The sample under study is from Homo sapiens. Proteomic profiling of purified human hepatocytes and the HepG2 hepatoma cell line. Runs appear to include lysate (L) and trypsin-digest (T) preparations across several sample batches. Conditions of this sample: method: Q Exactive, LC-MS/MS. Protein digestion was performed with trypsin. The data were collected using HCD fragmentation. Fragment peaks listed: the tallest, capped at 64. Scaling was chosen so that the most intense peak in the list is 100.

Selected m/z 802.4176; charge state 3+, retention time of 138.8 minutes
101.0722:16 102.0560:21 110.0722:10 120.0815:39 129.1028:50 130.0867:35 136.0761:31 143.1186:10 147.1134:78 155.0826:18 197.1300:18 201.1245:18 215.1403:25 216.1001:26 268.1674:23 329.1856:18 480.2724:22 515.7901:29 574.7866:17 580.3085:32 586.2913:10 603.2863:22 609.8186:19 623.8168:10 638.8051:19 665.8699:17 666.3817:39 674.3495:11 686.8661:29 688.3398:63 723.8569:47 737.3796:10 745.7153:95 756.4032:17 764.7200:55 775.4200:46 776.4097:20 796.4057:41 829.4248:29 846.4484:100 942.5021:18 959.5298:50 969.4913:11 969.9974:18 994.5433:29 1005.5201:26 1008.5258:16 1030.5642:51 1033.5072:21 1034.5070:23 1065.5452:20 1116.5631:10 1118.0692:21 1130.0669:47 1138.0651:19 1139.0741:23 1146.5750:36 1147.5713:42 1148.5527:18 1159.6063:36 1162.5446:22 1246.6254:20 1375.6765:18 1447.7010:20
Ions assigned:
- 147.1134: y1 +K
- 775.4200: y6
- 846.4484: y7 +A
- 959.5298: y8 +I
- 480.2724: y8²⁺
- 1030.5642: y9 +A
- 515.7901: y9²⁺
- 1159.6063: y10 +E
- 580.3085: y10²⁺
- 686.8661: y13²⁺ +GGV
- 969.4913: y17²⁺
- 1118.0692: y20²⁺ +PEA
- 745.7153: y20³⁺
- 1146.5750: y21²⁺ +G
- 764.7200: y21³⁺
- 268.1674: b3 +LGP
- 1033.5072: b9
- 1147.5713: b11 +GG
- 1246.6254: b12 +V
- 623.8168: b12²⁺
- 1375.6765: b13 +E
- 688.3398: b13²⁺
- 723.8569: b14²⁺ +A
- 1008.5258: b19²⁺
- 1065.5452: b20²⁺ +N
- 1130.0669: b21²⁺ +E
- 129.1028: y1-H2O
- 130.0867: y1-NH3
- 829.4248: y7-NH3
- 942.5021: y8-NH3
- 1138.0651: y21-NH3²⁺
- 143.1186: a2
- 1005.5201: a9
- 796.4057: precursor-H2O³⁺
- 155.0826: int GP
- 101.0722: Imm-Q
- 102.0560: Imm-E
- 120.0815: Imm-F
- 969.9974: y17²⁺ M+1
- 1034.5070: b9 M+1
Peptide candidates: {"LGPEAFRFDGGVEAIATRQNEK": "very strong, 99%"}
Formula: C105H165N31O34; Share of listed intensity explained: 75%; From protein: Mannosyl-oligosaccharide 1,2-alpha-mannosidase IA (MAN1A1, P33908); Taxon: Homo sapiens; Observed mass: 2404.231 Da; Order not shown by the fragments: E4-A5, F6-D9, T17-Q19